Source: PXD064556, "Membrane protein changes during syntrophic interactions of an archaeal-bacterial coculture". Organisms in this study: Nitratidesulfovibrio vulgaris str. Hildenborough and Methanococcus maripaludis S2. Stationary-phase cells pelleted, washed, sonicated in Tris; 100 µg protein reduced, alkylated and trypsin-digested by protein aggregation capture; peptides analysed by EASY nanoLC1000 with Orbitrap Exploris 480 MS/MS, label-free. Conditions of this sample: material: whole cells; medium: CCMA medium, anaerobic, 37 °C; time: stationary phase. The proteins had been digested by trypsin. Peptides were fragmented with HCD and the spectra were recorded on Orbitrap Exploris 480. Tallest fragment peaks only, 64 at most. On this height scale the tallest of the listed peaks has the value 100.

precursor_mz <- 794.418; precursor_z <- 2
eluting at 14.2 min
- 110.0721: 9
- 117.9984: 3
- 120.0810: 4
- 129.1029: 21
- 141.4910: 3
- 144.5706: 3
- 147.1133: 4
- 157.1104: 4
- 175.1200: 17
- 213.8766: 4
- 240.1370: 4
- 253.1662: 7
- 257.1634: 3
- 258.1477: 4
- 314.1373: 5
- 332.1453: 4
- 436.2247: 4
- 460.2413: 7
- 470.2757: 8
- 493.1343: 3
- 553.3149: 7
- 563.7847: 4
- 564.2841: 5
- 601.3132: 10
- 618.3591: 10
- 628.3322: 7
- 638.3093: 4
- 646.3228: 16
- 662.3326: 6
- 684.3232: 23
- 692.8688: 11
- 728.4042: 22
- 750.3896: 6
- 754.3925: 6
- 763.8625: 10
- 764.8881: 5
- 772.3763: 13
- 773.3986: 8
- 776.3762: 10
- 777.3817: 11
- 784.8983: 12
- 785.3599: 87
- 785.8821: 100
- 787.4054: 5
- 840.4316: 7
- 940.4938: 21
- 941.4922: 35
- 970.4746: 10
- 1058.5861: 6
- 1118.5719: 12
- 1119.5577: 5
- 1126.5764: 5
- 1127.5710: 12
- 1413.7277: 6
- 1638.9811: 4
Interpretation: RALEHYAESSGIVR (tentative)
Fragment matches: immonium H at 110.0721, y1-H2O at 157.1104, y1 at 175.1200, y2-NH3 at 257.1634, b4 at 470.2757, y6 at 618.3591, b8 at 970.4746, y10 at 1118.5719, b13 at 1413.7277